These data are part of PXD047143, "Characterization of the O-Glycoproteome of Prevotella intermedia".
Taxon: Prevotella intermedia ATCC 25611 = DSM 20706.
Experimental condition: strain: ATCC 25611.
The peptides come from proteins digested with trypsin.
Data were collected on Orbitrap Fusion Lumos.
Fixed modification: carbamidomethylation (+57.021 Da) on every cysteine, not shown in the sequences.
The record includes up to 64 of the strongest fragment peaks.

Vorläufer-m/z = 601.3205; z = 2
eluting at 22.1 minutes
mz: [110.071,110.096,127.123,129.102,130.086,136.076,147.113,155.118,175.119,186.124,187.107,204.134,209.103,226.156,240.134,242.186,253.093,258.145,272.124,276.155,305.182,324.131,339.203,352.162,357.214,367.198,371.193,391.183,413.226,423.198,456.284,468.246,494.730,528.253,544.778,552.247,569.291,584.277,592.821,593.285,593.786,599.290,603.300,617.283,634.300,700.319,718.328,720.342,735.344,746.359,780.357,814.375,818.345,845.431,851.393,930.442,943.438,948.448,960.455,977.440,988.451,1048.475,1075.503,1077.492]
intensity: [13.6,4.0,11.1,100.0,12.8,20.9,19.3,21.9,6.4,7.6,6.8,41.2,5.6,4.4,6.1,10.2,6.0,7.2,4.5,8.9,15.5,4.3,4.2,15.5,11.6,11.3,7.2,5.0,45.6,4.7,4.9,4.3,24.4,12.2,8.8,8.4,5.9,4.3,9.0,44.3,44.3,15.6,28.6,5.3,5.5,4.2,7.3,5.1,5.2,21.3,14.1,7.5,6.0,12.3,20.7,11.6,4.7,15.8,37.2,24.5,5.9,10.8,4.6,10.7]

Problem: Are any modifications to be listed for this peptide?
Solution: Yes, modified as follows: deamidation on N7.

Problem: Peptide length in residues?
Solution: Residue count: 10.

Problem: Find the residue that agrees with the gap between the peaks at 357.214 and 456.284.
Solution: The gap amounts to 99.070; the matching residue is valine (V) at residue mass 99.068.

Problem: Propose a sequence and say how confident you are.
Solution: LKDVFAN[Deamidated]HTR
Probability correct: 99%

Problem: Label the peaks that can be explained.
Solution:
- immonium H, 110.071
- y1, 175.119
- b2, 242.186
- int AN[Deamidated]H, 324.131
- b3-H2O, 339.203
- b3, 357.214
- y3, 413.226
- b4, 456.284
- y4, 528.253
- y9^2, 544.778
- y5, 599.290
- y6, 746.359
- y7, 845.431
- y8, 960.455

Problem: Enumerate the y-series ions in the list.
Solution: y1, y3, y4, y5, y6, y7, y8 and y9.

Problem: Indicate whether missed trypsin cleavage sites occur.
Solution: 1 missed: after K2.